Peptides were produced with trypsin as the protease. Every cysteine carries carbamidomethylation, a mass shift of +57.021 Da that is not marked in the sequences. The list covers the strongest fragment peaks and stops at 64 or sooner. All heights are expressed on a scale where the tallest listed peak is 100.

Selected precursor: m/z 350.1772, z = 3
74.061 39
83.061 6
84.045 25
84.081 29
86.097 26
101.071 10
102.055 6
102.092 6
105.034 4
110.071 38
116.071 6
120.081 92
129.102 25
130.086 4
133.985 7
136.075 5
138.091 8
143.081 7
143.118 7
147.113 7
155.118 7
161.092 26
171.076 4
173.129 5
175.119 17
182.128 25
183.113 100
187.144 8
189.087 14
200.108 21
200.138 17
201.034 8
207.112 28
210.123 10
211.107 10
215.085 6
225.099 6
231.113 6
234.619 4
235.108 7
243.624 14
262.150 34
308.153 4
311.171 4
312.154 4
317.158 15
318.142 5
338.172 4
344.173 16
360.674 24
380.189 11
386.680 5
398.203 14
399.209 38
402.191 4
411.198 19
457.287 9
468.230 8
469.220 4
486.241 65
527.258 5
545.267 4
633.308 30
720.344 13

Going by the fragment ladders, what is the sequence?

The precursor appears at m/z 350.1772 with charge 3+; its neutral mass is 1047.510 Da.

Series: y; read from: C-terminus; start: water plus a proton (19.018):
y1 175.119: +156.101 = R
y2 262.150: +87.031 = S
y3 399.209: +137.059 = H
y4 486.241: +87.032 = S
y5 633.308: +147.067 = F
y6 720.344: +87.036 = S
Interval from the last y ion to the full peptide (MH+): 328.17 = unidentified residues

The steps fix (328.17 Da)SFSHSR, where a mass stands for residues that they leave open.

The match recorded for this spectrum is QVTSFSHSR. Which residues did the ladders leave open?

- QVT: calculated 328.175, observed 328.17
Calculated mass 1047.510 Da; observed 1047.510 Da.

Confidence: 99%
Matched peaks: 120.081 = Imm-F, 486.241 = y4, 74.061 = Imm-T, 399.209 = y3, 110.071 = Imm-H, 262.150 = y2, 633.308 = y5, 161.092 = int. TS-CO, 84.045 = Imm-Q-NH3, 360.674 = y6++, 200.108 = y3++, 411.198 = y7++, 200.138 = a2, 175.119 = y1, 344.173 = precursor-H2O+++, 317.158 = y5++, 189.087 = int. TS, 243.624 = y4++, 398.203 = b4-H2O, 720.344 = y6, 101.071 = a1, 210.123 = b2-H2O, 211.107 = b2-NH3, 468.230 = y4-H2O, 235.108 = y4-NH3++, 225.099 = int. SH, 234.619 = y4-H2O++, 545.267 = b5-H2O, 308.153 = y5-H2O++, 312.154 = b3-NH3, 311.171 = b3-H2O, 402.191 = y7-H2O++, 171.076 = int. TS-H2O